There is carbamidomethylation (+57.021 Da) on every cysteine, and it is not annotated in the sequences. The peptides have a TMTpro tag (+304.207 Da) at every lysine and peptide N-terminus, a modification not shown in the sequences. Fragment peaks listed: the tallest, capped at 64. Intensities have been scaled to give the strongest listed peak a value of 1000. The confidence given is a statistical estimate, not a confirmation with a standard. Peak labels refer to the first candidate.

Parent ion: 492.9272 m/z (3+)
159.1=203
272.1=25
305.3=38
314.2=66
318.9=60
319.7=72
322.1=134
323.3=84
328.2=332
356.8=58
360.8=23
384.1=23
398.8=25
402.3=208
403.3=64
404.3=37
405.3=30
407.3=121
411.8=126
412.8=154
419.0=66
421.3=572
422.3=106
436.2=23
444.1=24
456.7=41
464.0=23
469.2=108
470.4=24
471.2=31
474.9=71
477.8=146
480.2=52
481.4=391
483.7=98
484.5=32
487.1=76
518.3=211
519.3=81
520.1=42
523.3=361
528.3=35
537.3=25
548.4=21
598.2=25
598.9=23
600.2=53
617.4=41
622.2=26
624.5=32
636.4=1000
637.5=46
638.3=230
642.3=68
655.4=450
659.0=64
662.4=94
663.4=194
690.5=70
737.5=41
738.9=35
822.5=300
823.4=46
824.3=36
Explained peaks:
422.3 → y3+
523.3 → y4+
636.4 → y5+
318.9 → y5++
822.5 → y6+
411.8 → y6++
537.3 → y8++
518.3 → b2+
655.4 → b3+
328.2 → b3++
421.3 → b4++
477.8 → b5++
638.3 → b3-NH3+
159.1 → Imm-W
519.3 → b2+ isotope
823.4 → y6+ isotope
Candidates:
1. VNHWLTCSR (0.99)
Chemical formula: C58[13C]7H102N18[15N]2O17S; Monoisotopic mass: 1475.7628 Da; Error: -2.1 ppm; Cleavages seen: 6 of 8; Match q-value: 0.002; Protein match: Unconventional myosin-VI (MYO6, Q9UM54); Measured neutral mass: 1475.760 Da

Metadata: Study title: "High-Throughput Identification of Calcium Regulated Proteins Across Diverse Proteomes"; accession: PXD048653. Sample from Homo sapiens. Sample conditions: strain: HEK293T; material: cell lysate, soluble fraction after heating; treatment: thermal gradient 42-62 °C (PISA); fraction: 2. The sample was digested using trypsin. Acquisition: CID on Orbitrap Eclipse. Fragment m/z values are accurate only to about 0.5.